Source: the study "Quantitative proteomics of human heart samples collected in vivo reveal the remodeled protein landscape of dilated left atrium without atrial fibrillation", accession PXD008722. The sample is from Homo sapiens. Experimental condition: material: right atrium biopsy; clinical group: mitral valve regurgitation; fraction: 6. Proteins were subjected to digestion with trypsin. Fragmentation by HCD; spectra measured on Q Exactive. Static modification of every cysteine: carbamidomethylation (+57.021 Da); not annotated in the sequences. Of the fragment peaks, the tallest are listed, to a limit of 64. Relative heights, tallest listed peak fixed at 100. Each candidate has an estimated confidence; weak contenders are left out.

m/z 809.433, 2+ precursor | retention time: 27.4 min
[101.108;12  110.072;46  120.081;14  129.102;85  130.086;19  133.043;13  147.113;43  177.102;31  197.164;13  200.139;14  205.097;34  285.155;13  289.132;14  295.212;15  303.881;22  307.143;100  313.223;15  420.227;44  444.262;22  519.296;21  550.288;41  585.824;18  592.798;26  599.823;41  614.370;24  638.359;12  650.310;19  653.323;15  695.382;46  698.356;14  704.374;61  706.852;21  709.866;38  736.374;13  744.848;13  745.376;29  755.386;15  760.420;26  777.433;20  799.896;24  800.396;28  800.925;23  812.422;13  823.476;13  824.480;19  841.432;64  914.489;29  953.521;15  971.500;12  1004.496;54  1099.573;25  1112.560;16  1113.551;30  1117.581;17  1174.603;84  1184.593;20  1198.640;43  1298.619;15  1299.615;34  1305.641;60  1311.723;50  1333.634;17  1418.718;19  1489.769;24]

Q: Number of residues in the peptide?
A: A total of 14 residues.

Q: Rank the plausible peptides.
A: KALMGLYHGQVLCK (0.99)

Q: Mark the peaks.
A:
ion	m/z
a1	101.11
imm H	110.07
y1-H2O	129.10
y1-NH3	130.09
imm C(cam)	133.04
y1	147.11
b2	200.14
internal GQV	285.16
y2-H2O	289.13
b3-H2O	295.21
y2	307.14
b3	313.22
y3	420.23
b4	444.26
y4	519.30
b10^2+	550.29
b11^2+	599.82
b6	614.37
y11^2+	653.32
y6	704.37
y12^2+	709.87
b13^2+	736.37
b7	777.43
prec-NH3^2+	800.93
y7	841.43
b8	914.49
y8	1004.50
b10	1099.57
y9	1117.58
y10	1174.60
b11	1198.64
y11	1305.64
b12	1311.72
y12	1418.72
y13	1489.77

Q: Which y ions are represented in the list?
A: y1, y2, y3, y4, y6, y7, y8, y9, y10, y11, y12 and y13.

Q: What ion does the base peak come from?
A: Ion: y2. m/z: 307.143. Corresponds to the last 2 residues (CK), charge 1+.